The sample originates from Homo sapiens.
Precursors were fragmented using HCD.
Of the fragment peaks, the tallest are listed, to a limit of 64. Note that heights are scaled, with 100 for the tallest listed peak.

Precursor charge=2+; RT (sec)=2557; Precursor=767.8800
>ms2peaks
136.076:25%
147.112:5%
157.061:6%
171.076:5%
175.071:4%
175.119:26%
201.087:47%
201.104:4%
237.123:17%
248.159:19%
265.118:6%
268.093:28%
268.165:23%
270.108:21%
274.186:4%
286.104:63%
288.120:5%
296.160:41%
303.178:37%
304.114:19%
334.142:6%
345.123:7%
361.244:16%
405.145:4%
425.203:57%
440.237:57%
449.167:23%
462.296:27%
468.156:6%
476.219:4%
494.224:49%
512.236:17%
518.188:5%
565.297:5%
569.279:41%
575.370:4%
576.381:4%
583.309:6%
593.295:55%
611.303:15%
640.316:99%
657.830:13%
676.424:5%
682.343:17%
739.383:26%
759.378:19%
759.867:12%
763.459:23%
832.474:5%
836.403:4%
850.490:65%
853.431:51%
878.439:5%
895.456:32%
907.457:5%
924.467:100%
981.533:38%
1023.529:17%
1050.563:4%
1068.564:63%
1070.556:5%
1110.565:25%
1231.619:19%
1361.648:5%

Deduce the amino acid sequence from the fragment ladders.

The precursor has m/z 767.8800 and charge 2+, which gives a neutral mass of 1533.745 Da.

y ions: C-terminus first, starting mass water plus a proton (19.018):
y1 175.119: +156.101 = R
y2 303.178: +128.059 = Q
y3 440.237: +137.059 = H
y4 569.279: +129.042 = E
y5 640.316: +71.037 = A
y6 739.383: +99.067 = V
y7 853.431: +114.048 = N
y8 924.467: +71.036 = A
y9 1023.529: +99.062 = V
y10 1110.565: +87.036 = S
Subtract the last y ion from the whole peptide (MH+): 424.19 = residues left unassigned

b fragments, read from the N-terminus, starting with one proton (1.007):
b 296.160: +295.153 = residues left unassigned
b 425.203: +129.043 = E
b 512.236: +87.033 = S
b 611.303: +99.067 = V
b 682.343: +71.040 = A
b 895.456: +213.113 = possibly G + R, or N + V (order not shown)

Sequence with mass gaps: (295.153 Da)ESVANVAEHQR.

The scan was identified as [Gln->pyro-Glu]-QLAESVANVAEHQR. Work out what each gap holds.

The gap of 295.153 is [Gln->pyro-Glu]-QLA, calculated 295.153.
The peptide's calculated mass is 1533.754 Da.

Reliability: 90%
Fragment assignments:
- 175.119: y1
- 303.178: y2
- 440.237: y3
- 569.279: y4
- 640.316: y5
- 739.383: y6
- 853.431: y7
- 924.467: y8
- 1023.529: y9
- 1110.565: y10
- 296.160: b3
- 425.203: b4
- 512.236: b5
- 611.303: b6
- 682.343: b7
- 895.456: b9
- 836.403: y7-NH3
- 494.224: b5-H2O
- 593.295: b6-H2O
- 268.165: a3
- 583.309: a6
- 759.378: parent-NH3++
- 201.087: int. AE
- 270.108: int. AES-H2O
- 288.120: int. AES